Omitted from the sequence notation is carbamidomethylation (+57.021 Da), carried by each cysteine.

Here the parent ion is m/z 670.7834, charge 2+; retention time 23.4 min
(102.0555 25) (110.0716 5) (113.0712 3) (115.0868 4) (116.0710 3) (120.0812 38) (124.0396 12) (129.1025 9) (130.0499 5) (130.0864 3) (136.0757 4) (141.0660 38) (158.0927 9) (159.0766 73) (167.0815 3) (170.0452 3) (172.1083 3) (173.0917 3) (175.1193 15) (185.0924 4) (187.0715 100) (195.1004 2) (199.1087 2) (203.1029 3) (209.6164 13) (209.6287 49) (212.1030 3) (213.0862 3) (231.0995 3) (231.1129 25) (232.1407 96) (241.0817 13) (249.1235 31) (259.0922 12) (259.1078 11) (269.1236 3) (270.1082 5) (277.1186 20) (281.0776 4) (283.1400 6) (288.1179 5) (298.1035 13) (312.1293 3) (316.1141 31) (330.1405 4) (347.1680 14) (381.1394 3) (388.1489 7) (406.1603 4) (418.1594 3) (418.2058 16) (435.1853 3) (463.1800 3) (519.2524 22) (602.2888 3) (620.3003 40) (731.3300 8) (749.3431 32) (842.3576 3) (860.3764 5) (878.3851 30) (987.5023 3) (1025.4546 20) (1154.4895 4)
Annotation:
102.06  imm(E)
120.08  imm(F)
158.09  y1-NH3
159.08  a2
173.09  TA internal
175.12  y1
185.09  TT-H2O internal
187.07  b2
203.10  TT internal
213.09  ET-H2O internal
231.10  ET internal
232.14  y2
241.08  EE-H2O internal
249.12  EF-CO internal
259.09  EE internal
259.11  EF-H2O internal
277.12  EF internal
288.12  a3
298.10  b3-H2O
316.11  b3
330.14  y3-NH3
347.17  y3
388.15  EEF-H2O internal
406.16  EEF internal
418.21  y4
435.19  a4
463.18  b4
519.25  y5
602.29  y6-H2O
620.30  y6
731.33  y7-H2O
749.34  y7
860.38  y8-H2O
878.39  y8
1025.45  y9
1154.49  y10
Rank 1: GEEFEETTADGR
Match probability: 99%
PTMs: none
Elemental formula: C54H81N15O25
Mass error: -0.4 ppm
Share of listed intensity explained: 76%
Cleavages seen: 10 of 11
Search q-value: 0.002
Measured neutral mass: 1339.552 Da
Cleavage: one end was not made by the enzyme
Order taken from the database: G1-E2

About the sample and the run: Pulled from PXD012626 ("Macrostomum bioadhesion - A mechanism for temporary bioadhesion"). Sample organism: Macrostomum lignano. The sample: strain: DV1. For digestion, trypsin was used. The spectra come from Q Exactive, and fragmentation was by HCD.